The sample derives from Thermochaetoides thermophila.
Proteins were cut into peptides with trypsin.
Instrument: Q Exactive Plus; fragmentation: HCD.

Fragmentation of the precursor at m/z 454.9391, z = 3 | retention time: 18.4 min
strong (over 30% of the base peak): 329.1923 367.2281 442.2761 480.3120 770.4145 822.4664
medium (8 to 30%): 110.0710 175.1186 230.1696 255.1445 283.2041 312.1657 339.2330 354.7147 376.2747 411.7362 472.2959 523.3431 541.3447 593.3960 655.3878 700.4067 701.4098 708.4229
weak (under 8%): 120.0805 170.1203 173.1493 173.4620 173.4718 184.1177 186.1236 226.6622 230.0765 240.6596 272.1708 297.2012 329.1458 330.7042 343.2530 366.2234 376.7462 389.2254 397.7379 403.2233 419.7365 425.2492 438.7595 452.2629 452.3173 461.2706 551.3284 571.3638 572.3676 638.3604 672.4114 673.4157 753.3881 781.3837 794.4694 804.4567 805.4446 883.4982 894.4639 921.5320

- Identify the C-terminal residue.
  The residue is arginine (R).

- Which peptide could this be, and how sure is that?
  (+229.16)-HIIDNVLGPR (99%)

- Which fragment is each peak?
  110.0710 -> H immonium; 175.1186 -> y1; 184.1177 -> b1++; 230.0765 -> internal DN; 230.1696 -> cleaved tag; 240.6596 -> b2++; 255.1445 -> y2-NH3; 272.1708 -> y2; 297.2012 -> b3++; 312.1657 -> y3-NH3; 329.1458 -> internal DNV; 329.1923 -> y3; 339.2330 -> a1; 354.7147 -> b4++; 367.2281 -> b1; 403.2233 -> b5-NH3++; 411.7362 -> b5++; 425.2492 -> y4-NH3; 442.2761 -> y4; 452.2629 -> b6-H2O++; 452.3173 -> a2; 461.2706 -> b6++; 480.3120 -> b2; 541.3447 -> y5; 593.3960 -> b3; 638.3604 -> y6-NH3; 655.3878 -> y6; 708.4229 -> b4; 753.3881 -> y7-NH3; 770.4145 -> y7; 794.4694 -> a5; 804.4567 -> b5-H2O; 805.4446 -> b5-NH3; 822.4664 -> b5; 883.4982 -> y8; 921.5320 -> b6

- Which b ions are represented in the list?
  b1, b2, b3, b4, b5 and b6.